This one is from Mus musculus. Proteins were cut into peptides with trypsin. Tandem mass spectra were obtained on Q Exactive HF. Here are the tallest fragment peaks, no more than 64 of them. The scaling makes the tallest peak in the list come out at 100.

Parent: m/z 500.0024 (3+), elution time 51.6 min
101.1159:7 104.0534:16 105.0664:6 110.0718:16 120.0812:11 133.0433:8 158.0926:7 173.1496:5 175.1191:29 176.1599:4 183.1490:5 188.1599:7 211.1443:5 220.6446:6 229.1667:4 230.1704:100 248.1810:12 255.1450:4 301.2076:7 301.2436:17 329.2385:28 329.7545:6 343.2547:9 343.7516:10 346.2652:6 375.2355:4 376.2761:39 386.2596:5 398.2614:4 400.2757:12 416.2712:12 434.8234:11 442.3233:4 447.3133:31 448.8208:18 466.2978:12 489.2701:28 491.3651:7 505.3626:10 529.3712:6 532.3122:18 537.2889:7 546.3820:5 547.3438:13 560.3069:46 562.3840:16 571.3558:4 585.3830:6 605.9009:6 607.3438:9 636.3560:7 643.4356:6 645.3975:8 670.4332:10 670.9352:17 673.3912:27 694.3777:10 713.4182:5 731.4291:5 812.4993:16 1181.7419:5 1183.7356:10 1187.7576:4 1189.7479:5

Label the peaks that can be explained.
y1 +R at 175.1191; y3 +SI at 375.2355; y7 at 812.4993; y8^2 +K[TMT6plex] at 585.3830; b1 +[TMT6plex]-V at 329.2385; b2^2 +K[TMT6plex] at 343.7516; b4^2 +PL at 448.8208; b5^2 +L at 505.3626; b6^2 +N at 562.3840; b7^2 +S at 605.9009; y1-NH3 at 158.0926; a1 at 301.2436; cleaved tag at 230.1704

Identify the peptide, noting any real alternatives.
[TMT6plex]-VK[TMT6plex]PLLNSIR
Confidence: near certain, 99%
Likely co-fragmented peptide: [TMT6plex]-VC[Carbamidomethyl]ALMSC[Carbamidomethyl]AK[TMT6plex] (3+, m/z 499.94): y1 at 376.2761; y2 at 447.3133; b2 at 489.2701; b3 at 560.3069; y3 at 607.3438; b4 at 673.3912; y4 at 694.3777